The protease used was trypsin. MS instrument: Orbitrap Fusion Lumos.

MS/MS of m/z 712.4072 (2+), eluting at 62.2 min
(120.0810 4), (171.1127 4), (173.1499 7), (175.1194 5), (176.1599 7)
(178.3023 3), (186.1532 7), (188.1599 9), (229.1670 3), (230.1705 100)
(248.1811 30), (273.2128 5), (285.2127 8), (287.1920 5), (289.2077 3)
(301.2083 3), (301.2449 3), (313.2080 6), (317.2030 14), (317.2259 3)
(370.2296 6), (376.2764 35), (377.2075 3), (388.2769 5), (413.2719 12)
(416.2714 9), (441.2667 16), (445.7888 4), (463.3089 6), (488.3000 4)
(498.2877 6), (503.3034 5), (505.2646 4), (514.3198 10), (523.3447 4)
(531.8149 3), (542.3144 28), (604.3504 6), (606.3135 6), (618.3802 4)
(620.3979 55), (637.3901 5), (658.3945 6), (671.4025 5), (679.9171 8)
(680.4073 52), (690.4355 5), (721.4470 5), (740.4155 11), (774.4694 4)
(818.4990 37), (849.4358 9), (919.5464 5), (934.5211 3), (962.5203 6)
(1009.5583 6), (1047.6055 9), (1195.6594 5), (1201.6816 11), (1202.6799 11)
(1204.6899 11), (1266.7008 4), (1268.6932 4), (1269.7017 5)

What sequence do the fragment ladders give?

The precursor's neutral mass is 1422.800 Da, given m/z 712.4072 and charge 2+.

y ladder from the C-terminus, baseline water + proton = 19.018:
y1 376.2764: +357.2586 = K(+229.16)
y2 523.3447: +147.0683 = F
y3 620.3979: +97.0532 = P
y4 721.4470: +101.0491 = T
y5 818.4990: +97.0520 = P
y6 919.5464: +101.0474 = T
y? 1047.6055: +128.0591 = perhaps Q, or A + G (order unknown)
Interval from the last y ion to the full peptide (MH+): 376.20 = M(+15.99) with the terminal +229.16

For the b series, read from the N-terminus and start from a proton (1.007):
b1 377.2075: +376.2002 = M(+15.99) with the terminal +229.16
b? 505.2646: +128.0571 = perhaps Q, or A + G (order unknown)
b? 606.3135: +101.0489 = T

Together the steps give [TMT6plex]-M[Oxidation][128.0571]TPTPFK[TMT6plex], with each open stretch written as its mass.

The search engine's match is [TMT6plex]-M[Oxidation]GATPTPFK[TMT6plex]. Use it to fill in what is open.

GA weighs 128.059, for the gap of 128.0571.
The whole peptide comes to 1422.795 Da, against 1422.800 measured.

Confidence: 99%
Annotated peaks:
120.0810,F immonium
230.1705,whole tag
370.2296,b2-CH4SO
376.2764,y1
377.2075,b1
441.2667,b3-CH4SO
505.2646,b3
523.3447,y2
542.3144,b4-CH4SO
606.3135,b4
620.3979,y3
680.4073,precursor-CH4SO^2+
721.4470,y4
740.4155,b6-CH4SO
818.4990,y5
919.5464,y6
1047.6055,y8
Likely also present: [TMT6plex]-SVSTMNLSK[TMT6plex]/2 at m/z 712.91, with b2 416.2714, y2 463.3089, b3 503.3034, b4 604.3504, y4 690.4355, b6 849.4358, b7 962.5203, y7 1009.5583